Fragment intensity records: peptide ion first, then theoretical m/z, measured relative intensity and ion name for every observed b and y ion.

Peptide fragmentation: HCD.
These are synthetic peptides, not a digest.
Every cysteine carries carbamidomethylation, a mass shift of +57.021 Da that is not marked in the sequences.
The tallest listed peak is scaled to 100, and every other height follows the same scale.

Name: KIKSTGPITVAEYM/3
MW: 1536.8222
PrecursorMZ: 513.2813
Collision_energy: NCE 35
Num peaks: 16
150.058 100 y1
242.186 6 b2
313.122 29 y2
356.721 3 b7++
413.263 4 b8++
463.787 15 b9++
513.321 34 b10++
548.840 10 b11++
558.361 3 b5
613.361 12 b12++
712.435 2 b7
825.519 6 b8
926.567 6 b9
1025.635 4 b10
1096.672 3 b11
1225.715 4 b12

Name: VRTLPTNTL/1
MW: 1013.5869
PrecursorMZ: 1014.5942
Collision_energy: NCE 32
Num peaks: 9
256.177 9 b2
347.193 4 y3
357.224 16 b3
470.309 18 b4
545.293 100 y5
658.377 9 y6
668.409 3 b6
782.452 7 b7
883.500 11 b8

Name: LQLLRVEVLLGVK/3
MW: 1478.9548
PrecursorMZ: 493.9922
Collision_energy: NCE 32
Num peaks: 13
147.113 19 y1
242.150 20 b2
246.181 3 y2
303.203 12 y3
506.829 2 y9++
529.371 2 y5
563.371 20 y10++
619.913 100 y11++
628.439 3 y6
683.943 48 y12++
852.530 2 b7
951.599 3 b8
1064.683 5 b9